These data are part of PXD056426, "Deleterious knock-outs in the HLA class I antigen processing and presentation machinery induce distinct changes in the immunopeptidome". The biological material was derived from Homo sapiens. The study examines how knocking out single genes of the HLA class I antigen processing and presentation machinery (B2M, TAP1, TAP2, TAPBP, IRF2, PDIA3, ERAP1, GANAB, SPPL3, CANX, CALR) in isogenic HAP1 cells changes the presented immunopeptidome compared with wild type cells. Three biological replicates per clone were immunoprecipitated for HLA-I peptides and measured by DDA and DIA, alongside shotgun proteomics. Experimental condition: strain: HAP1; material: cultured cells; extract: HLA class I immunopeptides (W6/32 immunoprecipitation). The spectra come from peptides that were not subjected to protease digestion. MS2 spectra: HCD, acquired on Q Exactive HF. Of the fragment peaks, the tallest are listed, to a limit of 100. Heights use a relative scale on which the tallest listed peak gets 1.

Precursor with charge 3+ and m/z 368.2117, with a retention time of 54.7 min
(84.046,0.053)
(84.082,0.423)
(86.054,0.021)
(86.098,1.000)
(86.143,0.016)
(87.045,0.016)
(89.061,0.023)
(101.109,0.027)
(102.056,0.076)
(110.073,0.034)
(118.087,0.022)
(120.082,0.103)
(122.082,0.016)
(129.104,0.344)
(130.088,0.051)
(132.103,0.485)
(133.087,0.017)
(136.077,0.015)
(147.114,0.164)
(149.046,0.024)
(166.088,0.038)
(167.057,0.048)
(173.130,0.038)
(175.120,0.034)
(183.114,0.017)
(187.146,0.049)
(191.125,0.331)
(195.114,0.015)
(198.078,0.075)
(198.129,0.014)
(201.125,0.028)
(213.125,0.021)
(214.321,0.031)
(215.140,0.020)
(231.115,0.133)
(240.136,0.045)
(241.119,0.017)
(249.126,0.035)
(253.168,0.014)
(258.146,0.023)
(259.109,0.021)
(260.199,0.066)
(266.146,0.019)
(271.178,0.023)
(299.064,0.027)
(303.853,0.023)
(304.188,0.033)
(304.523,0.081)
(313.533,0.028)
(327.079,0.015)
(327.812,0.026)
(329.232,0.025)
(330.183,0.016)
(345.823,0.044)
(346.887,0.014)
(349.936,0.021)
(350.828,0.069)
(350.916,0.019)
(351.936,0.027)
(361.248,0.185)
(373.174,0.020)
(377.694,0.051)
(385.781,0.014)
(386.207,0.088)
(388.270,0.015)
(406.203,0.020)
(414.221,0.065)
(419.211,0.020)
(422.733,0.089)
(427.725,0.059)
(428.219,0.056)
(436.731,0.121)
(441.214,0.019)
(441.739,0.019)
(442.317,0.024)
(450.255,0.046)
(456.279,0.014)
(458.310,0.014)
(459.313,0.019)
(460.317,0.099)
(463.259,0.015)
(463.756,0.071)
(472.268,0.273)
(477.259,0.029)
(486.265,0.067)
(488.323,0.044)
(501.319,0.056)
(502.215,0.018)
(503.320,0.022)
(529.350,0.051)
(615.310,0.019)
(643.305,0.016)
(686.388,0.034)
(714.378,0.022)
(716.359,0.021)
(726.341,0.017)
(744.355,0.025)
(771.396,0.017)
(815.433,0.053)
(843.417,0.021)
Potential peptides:
  KEDELRTVL (0.99)
Monoisotopic mass: 1101.6030 Da
Explained intensity: 42%
Backbone bonds with an ion: 7 of 8
From protein: NAD kinase 2, mitochondrial (NADK2, Q4G0N4)
Protein positions: 431-439
Protein's organism: Homo sapiens
Measured neutral mass: 1101.613 Da
Fragment matches: 84.046 (E-H2O immonium) | 84.082 (K-NH3 immonium) | 86.098 (L/I immonium) | 101.109 (a1) | 102.056 (E immonium) | 132.103 (y1) | 240.136 (b2-H2O) | 241.119 (b2-NH3) | 258.146 (b2) | 373.174 (b3) | 377.694 (b6-NH3(2+)) | 386.207 (b6(2+)) | 427.725 (b7-H2O(2+)) | 428.219 (b7-NH3(2+)) | 436.731 (b7(2+)) | 477.259 (b8-H2O(2+)) | 486.265 (b8(2+)) | 488.323 (y4) | 502.215 (b4) | 615.310 (b5) | 771.396 (b6)